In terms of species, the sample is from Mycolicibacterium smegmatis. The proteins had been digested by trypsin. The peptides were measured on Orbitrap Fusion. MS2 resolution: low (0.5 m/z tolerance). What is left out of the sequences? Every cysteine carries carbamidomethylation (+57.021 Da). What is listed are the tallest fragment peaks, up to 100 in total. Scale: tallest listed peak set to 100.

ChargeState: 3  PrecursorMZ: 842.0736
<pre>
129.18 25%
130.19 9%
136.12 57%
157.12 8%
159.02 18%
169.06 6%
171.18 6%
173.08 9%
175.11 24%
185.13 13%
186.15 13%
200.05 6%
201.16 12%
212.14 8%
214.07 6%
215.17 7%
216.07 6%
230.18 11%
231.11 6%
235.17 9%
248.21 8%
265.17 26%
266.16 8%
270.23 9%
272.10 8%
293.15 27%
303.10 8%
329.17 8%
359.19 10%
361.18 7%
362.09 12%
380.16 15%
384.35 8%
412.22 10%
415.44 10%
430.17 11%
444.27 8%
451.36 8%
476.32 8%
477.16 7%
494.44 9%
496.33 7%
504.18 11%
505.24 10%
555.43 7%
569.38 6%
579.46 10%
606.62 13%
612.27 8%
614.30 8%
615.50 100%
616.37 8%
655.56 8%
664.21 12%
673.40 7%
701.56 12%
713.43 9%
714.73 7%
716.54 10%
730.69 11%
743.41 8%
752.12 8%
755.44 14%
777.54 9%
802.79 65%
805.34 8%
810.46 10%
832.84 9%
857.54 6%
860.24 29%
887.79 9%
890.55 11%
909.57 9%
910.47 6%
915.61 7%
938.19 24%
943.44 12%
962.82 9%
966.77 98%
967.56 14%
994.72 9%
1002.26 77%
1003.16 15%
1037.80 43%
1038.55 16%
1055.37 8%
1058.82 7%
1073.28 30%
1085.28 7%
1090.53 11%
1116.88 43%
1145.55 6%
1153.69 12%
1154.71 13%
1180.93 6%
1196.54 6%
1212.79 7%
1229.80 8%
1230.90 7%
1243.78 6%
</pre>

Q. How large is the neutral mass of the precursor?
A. The value is 2523.199 Da, the product of (m/z − 1.00728) and 3.

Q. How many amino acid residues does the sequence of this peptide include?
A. 25 residues long.

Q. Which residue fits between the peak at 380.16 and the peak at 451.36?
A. They sit 71.20 apart, and that matches alanine (A) (residue mass 71.04).

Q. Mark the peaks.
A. y1 at 175.11, y3 at 444.27, y5 at 673.40, y11 at 1229.80, y11^2+ at 615.50, y13^2+ at 716.54, y14^2+ at 752.12, y15^2+ at 802.79, y16^2+ at 860.24, y17^2+ at 909.57, y18^2+ at 938.19, y19^2+ at 966.77, y20^2+ at 1002.26, y21^2+ at 1037.80, y22^2+ at 1073.28, y23^2+ at 1116.88, b2 at 293.15, b3 at 380.16, b4 at 451.36, y1-18 at 157.12, y6-17 at 713.43, b3-18 at 362.09, b5-18 at 504.18, a2 at 265.17, Imm-Y at 136.12, y11 iso1 at 1230.90

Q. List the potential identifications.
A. YESAAAGGVDTASDAPIAFGNDLRR (confidence 99%)

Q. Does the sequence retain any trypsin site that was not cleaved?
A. Yes; the enzyme missed 1, after R24.

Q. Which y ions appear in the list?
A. y1, y3, y5, y11, y13, y14, y15, y16, y17, y18, y19, y20, y21, y22 and y23.

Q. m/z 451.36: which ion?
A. m/z 451.36 is b4: the first 4 residues (YESA), charge 1+.

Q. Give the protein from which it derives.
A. 3-ketoacyl-CoA thiolase (MSMEG_0373, A0QPE8), residues 112 to 136.